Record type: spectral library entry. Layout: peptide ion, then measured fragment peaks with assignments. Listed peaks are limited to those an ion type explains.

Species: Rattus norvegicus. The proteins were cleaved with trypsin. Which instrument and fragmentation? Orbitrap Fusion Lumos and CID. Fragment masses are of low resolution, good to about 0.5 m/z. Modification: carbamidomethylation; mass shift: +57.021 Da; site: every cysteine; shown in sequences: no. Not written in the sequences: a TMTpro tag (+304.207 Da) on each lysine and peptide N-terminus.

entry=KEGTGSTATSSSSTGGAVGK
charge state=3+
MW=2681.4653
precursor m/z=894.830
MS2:
451.36 : 115 y1
508.41 : 655 y2
509.44 : 147 y2 iso1
607.49 : 388 y3
608.46 : 138 y3 iso1
635.65 : 83 b7^2
678.49 : 137 y4
721.45 : 111 b9^2
735.50 : 202 y5
736.50 : 95 y5 iso1
756.15 : 126 b10-H2O^2
764.93 : 72 b10^2
792.54 : 398 y6
793.58 : 202 y6 iso1
808.76 : 173 b11^2
843.18 : 229 b12-H2O^2
852.26 : 251 b12^2
946.27 : 266 b14^2
965.78 : 111 b15-H2O^2
974.86 : 199 b15^2
980.63 : 159 y8
981.62 : 116 y8 iso1
1003.36 : 354 b16^2
1038.93 : 939 b17^2
1067.66 : 109 y9
1068.64 : 80 y9 iso1
1088.47 : 999 b18^2
1116.98 : 151 b19^2
1154.65 : 82 y10
1241.68 : 67 y11
1342.82 : 64 y12
Conf.: very high